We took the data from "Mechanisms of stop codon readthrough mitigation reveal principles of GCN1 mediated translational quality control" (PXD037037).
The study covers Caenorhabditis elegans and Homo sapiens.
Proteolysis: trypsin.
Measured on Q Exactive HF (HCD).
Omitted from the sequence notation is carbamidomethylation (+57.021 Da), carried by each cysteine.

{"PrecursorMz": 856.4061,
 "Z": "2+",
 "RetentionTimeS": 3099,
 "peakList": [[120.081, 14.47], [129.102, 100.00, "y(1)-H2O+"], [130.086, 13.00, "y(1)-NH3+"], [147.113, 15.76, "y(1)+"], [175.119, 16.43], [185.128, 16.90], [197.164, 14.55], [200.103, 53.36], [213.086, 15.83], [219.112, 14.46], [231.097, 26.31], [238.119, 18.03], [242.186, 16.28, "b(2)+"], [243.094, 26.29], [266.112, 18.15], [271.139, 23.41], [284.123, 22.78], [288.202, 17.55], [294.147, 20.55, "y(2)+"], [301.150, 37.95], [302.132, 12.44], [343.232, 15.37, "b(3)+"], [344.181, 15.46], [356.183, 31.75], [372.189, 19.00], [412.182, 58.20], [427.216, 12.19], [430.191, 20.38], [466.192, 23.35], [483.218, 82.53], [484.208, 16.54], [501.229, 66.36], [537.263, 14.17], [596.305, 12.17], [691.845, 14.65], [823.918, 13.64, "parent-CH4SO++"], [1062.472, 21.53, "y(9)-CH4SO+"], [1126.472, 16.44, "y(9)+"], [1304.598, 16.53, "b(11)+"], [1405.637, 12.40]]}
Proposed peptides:
1. KLTELSMQDEELM[+15.9949]K selected as M+1 | 45%